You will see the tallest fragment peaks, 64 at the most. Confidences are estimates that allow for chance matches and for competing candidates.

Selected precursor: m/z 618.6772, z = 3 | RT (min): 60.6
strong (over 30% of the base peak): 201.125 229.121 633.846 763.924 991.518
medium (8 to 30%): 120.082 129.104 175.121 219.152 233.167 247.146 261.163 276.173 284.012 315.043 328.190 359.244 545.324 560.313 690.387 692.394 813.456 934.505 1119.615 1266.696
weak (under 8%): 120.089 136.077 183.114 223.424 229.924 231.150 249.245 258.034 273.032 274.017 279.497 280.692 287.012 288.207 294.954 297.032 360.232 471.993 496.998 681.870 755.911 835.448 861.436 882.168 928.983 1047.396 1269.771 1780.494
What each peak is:
Imm-F	120.08
y1	175.12
a2	201.13
int(VF-28)	219.15
b2	229.12
int(FI-28)	233.17
int(VF)	247.15
int(FI)	261.16
int(FK)	276.17
y2	288.21
b3	328.19
y3	359.24
int(LVF)	360.23
y4	545.32
y9(2+)	560.31
y10(2+)	633.85
y11-17(2+)	681.87
y11(2+)	690.39
y5	692.39
y12(2+)	763.92
y13(2+)	813.46
y7	934.51
y8	991.52
y9	1119.62
y10	1266.70
Sequence: DLVFIFKGNQFWAIR (confidence 0.99)
Elemental formula: C91H132N22O20
Bond coverage: 12 of 14
Organism: Homo sapiens

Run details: Species: Homo sapiens. Digestion enzyme: trypsin. Method used for fragmentation: HCD.